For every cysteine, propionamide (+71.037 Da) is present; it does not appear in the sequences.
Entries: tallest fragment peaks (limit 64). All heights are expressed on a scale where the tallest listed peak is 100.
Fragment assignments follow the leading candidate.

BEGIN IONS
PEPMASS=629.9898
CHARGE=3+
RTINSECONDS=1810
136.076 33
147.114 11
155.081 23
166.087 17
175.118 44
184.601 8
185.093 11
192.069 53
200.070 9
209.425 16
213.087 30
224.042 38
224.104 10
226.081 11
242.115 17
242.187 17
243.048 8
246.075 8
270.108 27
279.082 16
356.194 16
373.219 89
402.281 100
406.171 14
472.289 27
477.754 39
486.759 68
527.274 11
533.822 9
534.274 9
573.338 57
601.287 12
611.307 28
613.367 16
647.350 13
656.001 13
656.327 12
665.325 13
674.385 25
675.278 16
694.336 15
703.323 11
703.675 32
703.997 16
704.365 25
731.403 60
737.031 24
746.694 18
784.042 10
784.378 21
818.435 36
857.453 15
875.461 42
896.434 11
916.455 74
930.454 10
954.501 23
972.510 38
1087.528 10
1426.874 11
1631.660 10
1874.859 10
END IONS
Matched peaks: y1 +R (175.12), y3 +PT (373.22), y4 +V (472.29), y5 +T (573.34), y6 +T (674.39), y7 +G (731.40), y8 +S (818.44), y9 +G (875.46), y10 +P (972.51), y10²⁺ (486.76), y11 +D (1087.53), b2 +LK (242.19), b7 (647.35), b8 +G (704.37), b10 +PD (916.46), y3-NH3 (356.19), y9-H2O (857.45), y10-H2O (954.50), y10-H2O²⁺ (477.75), internal GP (155.08), internal PD-CO (185.09), internal PD (213.09), internal PGS-H2O (224.10), internal PGS (242.12), internal GPD (270.11)
Ranked matches:
#1 LKSGGGFGPDPGSGTTVPTR (confident)
Monoisotopic mass: 1886.9486 Da
Precursor mass error: -0.6 ppm
Share of listed intensity explained: 55%
Bond coverage: 13 of 19
Taxon: Mus musculus
Precursor neutral mass: 1886.948 Da
Order not fixed by the main ion series: L1-K2, S3-F7, P18-T19

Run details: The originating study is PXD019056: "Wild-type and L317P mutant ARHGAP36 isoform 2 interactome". The analysed material came from Mus musculus. NIH-3T3 cells expressing LAP-tagged ARHGAP36 (24 h post-transduction) lysed; anti-GFP capture, PreScission elution, S-protein agarose purification; on-bead DTT/acrylamide reduction-alkylation and Trypsin/LysC digestion; nanoLC-MS/MS (Q Exactive HF-X or Orbitrap Fusion), Byonic search, spectral counting. The sample: strain: NIH-3T3; material: fibroblast cells; treatment: retroviral transduction of ARHGAP36-LAP; time: 24 hours after transduction; medium: DMEM with 10% calf serum; extract: LAP tandem affinity purification (anti-GFP and S-protein beads), on-bead digest. The digestion used trypsin.